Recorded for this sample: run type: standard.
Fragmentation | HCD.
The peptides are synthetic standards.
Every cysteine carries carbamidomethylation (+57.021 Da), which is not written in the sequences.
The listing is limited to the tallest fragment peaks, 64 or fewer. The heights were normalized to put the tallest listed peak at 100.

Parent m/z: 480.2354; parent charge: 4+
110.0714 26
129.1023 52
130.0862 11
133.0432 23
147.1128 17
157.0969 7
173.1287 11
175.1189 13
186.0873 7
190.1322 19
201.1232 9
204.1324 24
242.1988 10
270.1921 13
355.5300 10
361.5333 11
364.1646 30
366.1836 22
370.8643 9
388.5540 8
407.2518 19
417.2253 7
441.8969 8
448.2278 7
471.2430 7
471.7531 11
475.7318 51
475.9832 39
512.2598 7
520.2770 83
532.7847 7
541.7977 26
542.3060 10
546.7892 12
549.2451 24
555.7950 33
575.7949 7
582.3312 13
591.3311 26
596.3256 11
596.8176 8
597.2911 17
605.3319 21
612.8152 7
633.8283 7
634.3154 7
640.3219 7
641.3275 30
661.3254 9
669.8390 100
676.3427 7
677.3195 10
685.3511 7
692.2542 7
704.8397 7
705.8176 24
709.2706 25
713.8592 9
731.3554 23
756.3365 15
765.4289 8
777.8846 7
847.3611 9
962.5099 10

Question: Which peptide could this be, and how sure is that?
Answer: RIHTGERPYVCGQCGK - firm

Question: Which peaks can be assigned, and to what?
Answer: 110.0714 -> immonium H; 129.1023 -> y1-H2O; 130.0862 -> y1-NH3; 133.0432 -> immonium C(cam); 147.1128 -> y1; 186.0873 -> internal GQ; 204.1324 -> y2; 242.1988 -> a2; 270.1921 -> b2; 364.1646 -> y3; 370.8643 -> b9^3+; 407.2518 -> b3; 417.2253 -> b7-NH3^2+; 475.7318 -> prec-H2O^4+; 475.9832 -> prec-NH3^4+; 546.7892 -> b9-H2O^2+; 549.2451 -> y5; 555.7950 -> b9^2+; 596.3256 -> b10-H2O^2+; 596.8176 -> b10-NH3^2+; 605.3319 -> b10^2+; 685.3511 -> b11^2+; 692.2542 -> y6-NH3; 704.8397 -> b12-H2O^2+; 705.8176 -> y12^2+; 709.2706 -> y6; 713.8592 -> b12^2+; 756.3365 -> y13^2+; 777.8846 -> b13^2+

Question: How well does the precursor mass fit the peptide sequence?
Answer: A theoretical m/z of 480.2347 puts the error at +1.4 ppm.

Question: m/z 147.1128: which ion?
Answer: The ion y1 gives the peak at m/z 147.1128; it corresponds to the last residue (K), charge 1+.

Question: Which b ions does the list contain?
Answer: b2, b3, b9, b10, b11, b12 and b13.